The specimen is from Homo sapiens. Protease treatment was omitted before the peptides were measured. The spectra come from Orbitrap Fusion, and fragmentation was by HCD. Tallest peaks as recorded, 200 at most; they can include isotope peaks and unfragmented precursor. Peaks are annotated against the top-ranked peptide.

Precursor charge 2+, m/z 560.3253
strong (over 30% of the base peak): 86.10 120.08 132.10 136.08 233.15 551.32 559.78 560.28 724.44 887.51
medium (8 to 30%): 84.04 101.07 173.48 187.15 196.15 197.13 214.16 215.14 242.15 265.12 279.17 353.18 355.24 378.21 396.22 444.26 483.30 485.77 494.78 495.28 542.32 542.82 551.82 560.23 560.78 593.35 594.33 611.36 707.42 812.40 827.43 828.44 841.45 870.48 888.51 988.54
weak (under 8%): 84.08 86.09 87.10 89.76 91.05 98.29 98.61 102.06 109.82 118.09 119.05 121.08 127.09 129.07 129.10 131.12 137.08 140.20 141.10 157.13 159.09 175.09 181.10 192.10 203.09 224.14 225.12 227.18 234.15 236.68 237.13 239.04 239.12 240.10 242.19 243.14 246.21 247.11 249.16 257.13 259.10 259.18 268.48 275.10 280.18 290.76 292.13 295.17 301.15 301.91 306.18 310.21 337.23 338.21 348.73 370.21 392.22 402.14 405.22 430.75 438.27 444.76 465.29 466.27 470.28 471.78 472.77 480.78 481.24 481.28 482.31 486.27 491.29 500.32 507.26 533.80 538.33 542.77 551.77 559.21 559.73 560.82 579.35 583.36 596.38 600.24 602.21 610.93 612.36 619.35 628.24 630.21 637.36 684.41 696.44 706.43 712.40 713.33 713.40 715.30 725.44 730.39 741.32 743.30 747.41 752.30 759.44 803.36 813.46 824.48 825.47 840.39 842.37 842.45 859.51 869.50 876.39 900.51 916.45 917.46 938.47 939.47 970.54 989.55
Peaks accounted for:
* 132.10 = y1 +L
* 233.15 = y2 +T
* 396.22 = y3 +Y
* 637.36 = y5 +QL
* 242.15 = b2 +QL
* 355.24 = b3 +L
* 483.30 = b4 +Q
* 611.36 = b5 +Q
* 724.44 = b6 +L
* 887.51 = b7 +Y
* 988.54 = b8 +T
* 215.14 = y2-H2O
* 378.21 = y3-H2O
* 491.29 = y4-H2O
* 619.35 = y5-H2O
* 747.41 = y6-H2O
* 224.14 = b2-H2O
* 225.12 = b2-NH3
* 337.23 = b3-H2O
* 338.21 = b3-NH3
* 465.29 = b4-H2O
* 466.27 = b4-NH3
* 593.35 = b5-H2O
* 594.33 = b5-NH3
* 706.43 = b6-H2O
* 707.42 = b6-NH3
* 869.50 = b7-H2O
* 870.48 = b7-NH3
* 970.54 = b8-H2O
* 101.07 = a1
* 214.16 = a2
* 583.36 = a5
* 696.44 = a6
* 859.51 = a7
* 551.32 = prec-H2O(2+)
* 227.18 = internal-LL
* 237.13 = internal-YT-CO
* 247.11 = internal-YT-H2O
* 257.13 = internal-QQ
* 265.12 = internal-YT
* 370.21 = internal-LQQ
* 405.22 = internal-QLY
* 84.04 = Q-NH3 immonium
* 86.10 = L/I immonium
* 136.08 = Y immonium
* 87.10 = L/I immonium isotope
* 137.08 = Y immonium isotope
* 234.15 = y2 isotope
* 551.82 = prec-H2O(2+) isotope
* 612.36 = b5 isotope
* 725.44 = b6 isotope
* 888.51 = b7 isotope
* 989.55 = b8 isotope
Likeliest peptide: QLLQQLYTL
Confidence in the match: 0.99
Formula: C52H86N12O15; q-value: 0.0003; Organism: Homo sapiens; Stretches of unproven order: Q1-L2